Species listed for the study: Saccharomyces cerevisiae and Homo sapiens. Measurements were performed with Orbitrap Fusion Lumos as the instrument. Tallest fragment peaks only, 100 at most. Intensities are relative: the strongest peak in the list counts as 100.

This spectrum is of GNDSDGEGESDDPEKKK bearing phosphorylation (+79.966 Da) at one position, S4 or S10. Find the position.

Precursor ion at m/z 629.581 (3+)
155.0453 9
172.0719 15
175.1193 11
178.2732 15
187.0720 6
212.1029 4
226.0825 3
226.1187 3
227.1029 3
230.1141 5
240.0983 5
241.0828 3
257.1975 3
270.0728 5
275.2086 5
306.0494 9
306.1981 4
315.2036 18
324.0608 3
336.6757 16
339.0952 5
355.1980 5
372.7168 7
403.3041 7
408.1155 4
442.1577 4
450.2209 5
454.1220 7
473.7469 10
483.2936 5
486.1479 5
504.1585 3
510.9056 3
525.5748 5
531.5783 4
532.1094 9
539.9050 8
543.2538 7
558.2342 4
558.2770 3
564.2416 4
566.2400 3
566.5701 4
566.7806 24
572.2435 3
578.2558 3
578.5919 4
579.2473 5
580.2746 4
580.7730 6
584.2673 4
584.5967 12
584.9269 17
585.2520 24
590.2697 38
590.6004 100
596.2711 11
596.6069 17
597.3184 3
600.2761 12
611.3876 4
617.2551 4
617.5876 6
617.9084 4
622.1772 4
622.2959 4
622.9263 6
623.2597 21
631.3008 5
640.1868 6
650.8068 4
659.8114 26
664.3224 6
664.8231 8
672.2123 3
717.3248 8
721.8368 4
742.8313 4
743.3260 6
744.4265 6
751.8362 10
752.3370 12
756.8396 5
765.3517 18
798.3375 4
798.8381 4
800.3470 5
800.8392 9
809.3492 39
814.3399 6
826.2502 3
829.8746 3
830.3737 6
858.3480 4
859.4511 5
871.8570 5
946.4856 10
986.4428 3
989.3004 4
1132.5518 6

When tested against y10²⁺ at 566.7806, y12²⁺ at 659.8114 and y8 at 946.4856, the placement at S4 holds and the placement at S10 does not. The position is S4, as in GNDS(+79.97)DGEGESDDPEKKK.

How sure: 0.99
Labelled peaks: 155.0453 is b2-NH3; 172.0719 is b2; 257.1975 is y2-H2O; 270.0728 is b3-NH3; 275.2086 is y2; 306.1981 is y5-H2O²⁺; 315.2036 is y5²⁺; 355.1980 is internal-PEK; 372.7168 is y6²⁺; 403.3041 is y3; 473.7469 is y8²⁺; 483.2936 is internal-PEKK; 566.7806 is y10²⁺; 611.3876 is y5-H2O; 622.2959 is y11-H2O²⁺; 631.3008 is y11²⁺; 650.8068 is y12-H2O²⁺; 659.8114 is y12²⁺; 717.3248 is y13²⁺; 744.4265 is y6; 751.8362 is y14-H3PO4²⁺; 752.3370 is y14-H3PO4²⁺ 13C; 809.3492 is y15-H3PO4²⁺; 859.4511 is y7; 946.4856 is y8; 1132.5518 is y10